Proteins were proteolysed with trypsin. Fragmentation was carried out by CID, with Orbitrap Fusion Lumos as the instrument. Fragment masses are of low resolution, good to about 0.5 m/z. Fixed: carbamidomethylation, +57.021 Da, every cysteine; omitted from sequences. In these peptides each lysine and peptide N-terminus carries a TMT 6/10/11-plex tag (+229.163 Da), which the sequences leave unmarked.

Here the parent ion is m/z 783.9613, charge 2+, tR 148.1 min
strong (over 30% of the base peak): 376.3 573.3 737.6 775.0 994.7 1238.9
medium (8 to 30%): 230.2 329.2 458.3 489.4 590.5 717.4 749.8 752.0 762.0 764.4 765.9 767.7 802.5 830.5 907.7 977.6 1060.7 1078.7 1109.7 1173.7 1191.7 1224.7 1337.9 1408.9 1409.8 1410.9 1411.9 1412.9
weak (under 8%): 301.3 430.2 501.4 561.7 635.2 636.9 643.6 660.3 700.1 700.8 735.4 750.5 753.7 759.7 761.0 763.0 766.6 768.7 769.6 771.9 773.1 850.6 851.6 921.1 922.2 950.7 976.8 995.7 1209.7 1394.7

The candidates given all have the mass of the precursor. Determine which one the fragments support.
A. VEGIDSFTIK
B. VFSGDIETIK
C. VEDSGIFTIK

VEDSGIFTIK, choice C.

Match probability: 99%
Annotated peaks: a1 301.3, b1 329.2, y1 376.3, a2 430.2, b2 458.3, y2 489.4, b3 573.3, y3 590.5, b4 660.3, b5 717.4, y4 737.6, precursor-H2O^2 775.0, a6 802.5, b6 830.5, y5 850.6, y6 907.7, y7-H2O 976.8, b7 977.6, y7 994.7, y7+i 995.7, b8-H2O 1060.7, b8 1078.7, y8 1109.7, b9-H2O 1173.7, b9 1191.7, y9 1238.9